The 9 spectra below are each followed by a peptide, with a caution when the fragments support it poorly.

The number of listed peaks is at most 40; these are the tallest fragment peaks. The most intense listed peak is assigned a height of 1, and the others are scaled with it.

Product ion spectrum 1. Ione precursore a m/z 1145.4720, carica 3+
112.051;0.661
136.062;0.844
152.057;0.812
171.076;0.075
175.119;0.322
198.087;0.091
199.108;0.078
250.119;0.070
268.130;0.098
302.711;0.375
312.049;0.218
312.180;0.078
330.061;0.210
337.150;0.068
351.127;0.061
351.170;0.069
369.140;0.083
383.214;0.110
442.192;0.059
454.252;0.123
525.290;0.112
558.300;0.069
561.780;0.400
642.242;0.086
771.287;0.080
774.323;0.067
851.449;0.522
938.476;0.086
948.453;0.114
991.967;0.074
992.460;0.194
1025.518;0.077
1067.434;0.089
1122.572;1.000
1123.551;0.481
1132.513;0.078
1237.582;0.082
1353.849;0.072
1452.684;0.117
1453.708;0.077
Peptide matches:
- QSS[Phospho]TASDESVEAVS[Phospho]PTSSAGGTDPSSPTQAAAHR at M+1 (10%)
- QS[Phospho]STASDESVEAVS[Phospho]PTSSAGGTDPSSPTQAAAHR at M+1 (10%)
- QSSTAS[Phospho]DESVEAVS[Phospho]PTSSAGGTDPSSPTQAAAHR at M+1 (5%)
- QSST[Phospho]ASDESVEAVS[Phospho]PTSSAGGTDPSSPTQAAAHR at M+1 (5%)
Fragment matches for the leading candidate: y1 at 175.119; b2-H2O at 198.087; y2 at 312.180; y3 at 383.214; y4 at 454.252; y5 at 525.290; y11++ at 561.780; y8 at 851.449; y9 at 938.476; y20++ at 948.453; y10 at 1025.518; y11 at 1122.572; y24-H3PO4++ at 1132.513; y12 at 1237.582; y15 at 1452.684

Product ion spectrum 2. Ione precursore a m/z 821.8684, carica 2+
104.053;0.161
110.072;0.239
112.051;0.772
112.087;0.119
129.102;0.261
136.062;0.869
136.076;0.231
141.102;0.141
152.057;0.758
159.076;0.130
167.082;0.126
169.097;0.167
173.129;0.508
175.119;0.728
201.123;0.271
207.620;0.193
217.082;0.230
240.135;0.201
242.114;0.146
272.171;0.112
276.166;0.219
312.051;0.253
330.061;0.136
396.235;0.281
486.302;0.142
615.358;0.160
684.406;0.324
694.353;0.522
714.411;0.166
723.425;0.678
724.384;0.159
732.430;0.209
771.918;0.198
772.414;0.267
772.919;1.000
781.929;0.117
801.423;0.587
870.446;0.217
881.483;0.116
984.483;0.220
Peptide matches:
- SLTGTTNS[Phospho]PNSNLTR (85%)
Fragment matches: imm(R-NH3) at 112.087; a2 at 173.129; y1 at 175.119; b2 at 201.123; y2 at 276.166; y7 at 801.423; y8-H3PO4 at 870.446; y9-H3PO4 at 984.483

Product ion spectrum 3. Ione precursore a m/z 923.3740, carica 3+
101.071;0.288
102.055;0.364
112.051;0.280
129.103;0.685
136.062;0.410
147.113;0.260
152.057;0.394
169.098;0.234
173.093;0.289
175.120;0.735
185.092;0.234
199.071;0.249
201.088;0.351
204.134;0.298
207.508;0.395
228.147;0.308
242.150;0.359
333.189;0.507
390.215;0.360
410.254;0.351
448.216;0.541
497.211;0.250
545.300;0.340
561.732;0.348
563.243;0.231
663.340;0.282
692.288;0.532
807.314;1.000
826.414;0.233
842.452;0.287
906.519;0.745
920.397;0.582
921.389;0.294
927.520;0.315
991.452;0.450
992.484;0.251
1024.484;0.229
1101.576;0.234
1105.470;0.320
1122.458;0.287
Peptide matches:
- RAS[Phospho]LSTNNS[Phospho]ELAEENAIDEDDSAR at M+1 (70%)
- RASLS[Phospho]TNNS[Phospho]ELAEENAIDEDDSAR at M+1 (10%)
- RAS[Phospho]LS[Phospho]TNNSELAEENAIDEDDSAR at M+1 (5%)
- RASLST[Phospho]NNS[Phospho]ELAEENAIDEDDSAR at M+1 (5%)
Fragment matches for the leading candidate: imm(E) at 102.055; int(AE-CO) at 173.093; y1 at 175.120; int(AE) at 201.088; b2 at 228.147; y3 at 333.189; b4-H3PO4 at 410.254; y4 at 448.216; b9-H3PO4++ at 497.211; b10-H3PO4++ at 561.732; y5 at 563.243; y6 at 692.288; y7 at 807.314; b8-H3PO4 at 826.414; y8 at 920.397; y10 at 1105.470; b10-H3PO4 at 1122.458

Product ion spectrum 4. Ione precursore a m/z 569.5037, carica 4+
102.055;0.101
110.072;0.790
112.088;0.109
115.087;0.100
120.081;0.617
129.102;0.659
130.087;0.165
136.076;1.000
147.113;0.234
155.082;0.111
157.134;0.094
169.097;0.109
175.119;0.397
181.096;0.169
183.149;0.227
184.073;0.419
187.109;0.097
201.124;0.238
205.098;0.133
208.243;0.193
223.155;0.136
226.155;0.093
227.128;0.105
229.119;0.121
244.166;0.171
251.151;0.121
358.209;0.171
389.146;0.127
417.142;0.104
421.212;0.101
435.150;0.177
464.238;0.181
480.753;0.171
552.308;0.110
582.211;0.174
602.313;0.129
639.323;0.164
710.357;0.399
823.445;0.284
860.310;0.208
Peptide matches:
- S[Phospho]YSDFYDIATAHLAGSHGGPK at M+1 (55%)
- SYS[Phospho]DFYDIATAHLAGSHGGPK at M+1 (40%)
Fragment matches for the leading candidate: imm(H) at 110.072; imm(F) at 120.081; y1-H2O at 129.102; y1-NH3 at 130.087; imm(Y) at 136.076; y1 at 147.113; int(GP) at 155.082; int(DI-CO) at 201.124; int(HL-CO) at 223.155; y2-H2O at 226.155; int(DI) at 229.119; y2 at 244.166; int(HL) at 251.151; y4 at 358.209; b4-H3PO4 at 435.150; y10++ at 480.753; y13++ at 602.313; y7 at 639.323; y8 at 710.357; y9 at 823.445; b7-H3PO4 at 860.310

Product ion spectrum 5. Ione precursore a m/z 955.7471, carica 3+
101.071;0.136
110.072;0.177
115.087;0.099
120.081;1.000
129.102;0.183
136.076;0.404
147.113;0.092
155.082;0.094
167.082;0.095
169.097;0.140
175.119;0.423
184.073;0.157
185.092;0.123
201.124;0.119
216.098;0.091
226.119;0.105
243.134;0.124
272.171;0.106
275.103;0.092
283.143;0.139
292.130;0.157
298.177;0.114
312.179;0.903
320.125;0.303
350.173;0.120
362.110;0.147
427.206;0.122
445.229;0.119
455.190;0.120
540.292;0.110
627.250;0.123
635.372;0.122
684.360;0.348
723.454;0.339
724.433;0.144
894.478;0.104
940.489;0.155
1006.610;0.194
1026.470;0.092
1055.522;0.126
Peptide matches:
- N[Deamidated]GFY[Phospho]SQPGNNFSNTSIDSEALLDHR at M+1 (60%)
- NGFYS[Phospho]QPGNNFSNTSIDSEALLDHR at M+2 (10%)
- NGFYSQPGNNFSNTS[Phospho]IDSEALLDHR at M+2 (5%)
- NGFYSQPGNNFS[Phospho]NTSIDSEALLDHR at M+2 (5%)
Fragment matches for the leading candidate: imm(Q) at 101.071; imm(H) at 110.072; imm(F) at 120.081; imm(Y) at 136.076; int(PG) at 155.082; y1 at 175.119; int(SI) at 201.124; int(SQ) at 216.098; int(QP) at 226.119; int(QPG) at 283.143; a3 at 292.130; y2 at 312.179; b3 at 320.125; y3 at 427.206; y4 at 540.292; y8 at 940.489; y9 at 1055.522

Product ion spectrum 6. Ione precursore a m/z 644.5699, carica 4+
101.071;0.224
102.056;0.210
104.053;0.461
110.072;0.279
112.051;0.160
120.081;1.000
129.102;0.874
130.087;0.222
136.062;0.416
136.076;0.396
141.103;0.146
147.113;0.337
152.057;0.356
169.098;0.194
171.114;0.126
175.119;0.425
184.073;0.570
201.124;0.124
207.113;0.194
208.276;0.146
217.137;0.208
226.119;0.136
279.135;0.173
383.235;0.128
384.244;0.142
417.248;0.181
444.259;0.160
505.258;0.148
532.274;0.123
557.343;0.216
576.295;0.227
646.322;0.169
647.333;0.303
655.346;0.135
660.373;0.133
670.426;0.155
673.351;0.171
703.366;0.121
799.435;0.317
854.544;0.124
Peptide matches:
- KLN[Deamidated]S[Phospho]QTIGVMITASHNPAVDNGVK (35%)
- KLNS[Phospho]Q[Deamidated]TIGVMITASHNPAVDNGVK (10%)
- KLNSQTIGVMITAS[Phospho]HNPAVDNGVK at M+1 (5%)
- KLNS[Phospho]QTIGVMITASHN[Deamidated]PAVDNGVK (5%)
Fragment matches for the leading candidate: imm(Q) at 101.071; imm(M) at 104.053; imm(H) at 110.072; y1-H2O at 129.102; y1-NH3 at 130.087; y1 at 147.113; y4 at 417.248; y5 at 532.274; y13-H2O++ at 646.322; b6-H3PO4 at 655.346; y14-NH3++ at 703.366; y8 at 799.435

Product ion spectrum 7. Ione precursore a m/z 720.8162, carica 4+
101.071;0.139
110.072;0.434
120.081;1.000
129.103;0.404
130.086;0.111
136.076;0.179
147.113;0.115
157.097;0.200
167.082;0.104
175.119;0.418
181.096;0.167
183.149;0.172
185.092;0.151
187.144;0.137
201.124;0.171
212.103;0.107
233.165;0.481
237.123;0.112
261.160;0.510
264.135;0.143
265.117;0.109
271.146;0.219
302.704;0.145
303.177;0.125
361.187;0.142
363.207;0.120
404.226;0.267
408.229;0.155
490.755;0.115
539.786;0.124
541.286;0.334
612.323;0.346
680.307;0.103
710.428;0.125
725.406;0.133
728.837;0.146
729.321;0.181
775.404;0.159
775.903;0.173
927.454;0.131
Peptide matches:
- S[Phospho]RTSTDAADRDGAGGGGQDGGGGALAHAASR at M+1 (25%)
- SRTS[Phospho]TDAADRDGAGGGGQDGGGGALAHAASR at M+1 (15%)
- SRTST[Phospho]DAADRDGAGGGGQDGGGGALAHAASR at M+1 (10%)
- SRT[Phospho]STDAADRDGAGGGGQDGGGGALAHAASR at M+1 (10%)
Fragment matches for the leading candidate: imm(Q) at 101.071; imm(H) at 110.072; y1 at 175.119; y5++ at 271.146; y7++ at 363.207; y4 at 404.226; y5 at 541.286; y6 at 612.323; y7 at 725.406; b16-H3PO4++ at 729.321

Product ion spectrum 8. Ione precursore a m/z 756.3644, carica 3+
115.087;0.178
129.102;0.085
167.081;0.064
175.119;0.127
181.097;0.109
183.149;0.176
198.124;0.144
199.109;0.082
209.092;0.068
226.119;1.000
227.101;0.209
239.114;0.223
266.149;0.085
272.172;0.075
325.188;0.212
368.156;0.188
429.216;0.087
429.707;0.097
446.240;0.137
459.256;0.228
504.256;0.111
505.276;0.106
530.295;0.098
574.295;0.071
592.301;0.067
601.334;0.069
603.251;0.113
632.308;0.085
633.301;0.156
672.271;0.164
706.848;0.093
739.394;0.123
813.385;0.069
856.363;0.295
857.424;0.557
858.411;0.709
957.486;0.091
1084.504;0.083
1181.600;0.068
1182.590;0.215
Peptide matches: unknown

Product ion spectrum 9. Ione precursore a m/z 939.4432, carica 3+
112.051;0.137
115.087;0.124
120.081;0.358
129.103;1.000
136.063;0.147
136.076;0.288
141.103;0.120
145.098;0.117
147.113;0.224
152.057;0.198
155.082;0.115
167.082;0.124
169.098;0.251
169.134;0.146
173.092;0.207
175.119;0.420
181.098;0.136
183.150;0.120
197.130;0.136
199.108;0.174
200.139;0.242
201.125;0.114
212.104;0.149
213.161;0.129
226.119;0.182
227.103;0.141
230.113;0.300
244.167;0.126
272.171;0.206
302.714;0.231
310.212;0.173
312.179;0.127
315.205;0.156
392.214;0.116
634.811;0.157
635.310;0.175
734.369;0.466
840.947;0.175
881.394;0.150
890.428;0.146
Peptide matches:
- TAGVGESLSSPVRTSQEEVMS[Phospho]PIGSTK at M+2 (45%)
- TAGVGESLSS[Phospho]PVRTSQEEVMSPIGSTK at M+2 (5%)
Fragment matches for the leading candidate: y1-H2O at 129.103; a2 at 145.098; y1 at 147.113; b2-H2O at 155.082; b2 at 173.092; b3-H2O at 212.104; b3 at 230.113; y4 at 392.214

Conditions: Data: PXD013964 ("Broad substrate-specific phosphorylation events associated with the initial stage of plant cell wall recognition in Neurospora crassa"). Taxonomy: Neurospora crassa. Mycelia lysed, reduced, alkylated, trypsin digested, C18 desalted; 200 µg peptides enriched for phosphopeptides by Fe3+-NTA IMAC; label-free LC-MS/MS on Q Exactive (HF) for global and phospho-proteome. For digestion, trypsin was used.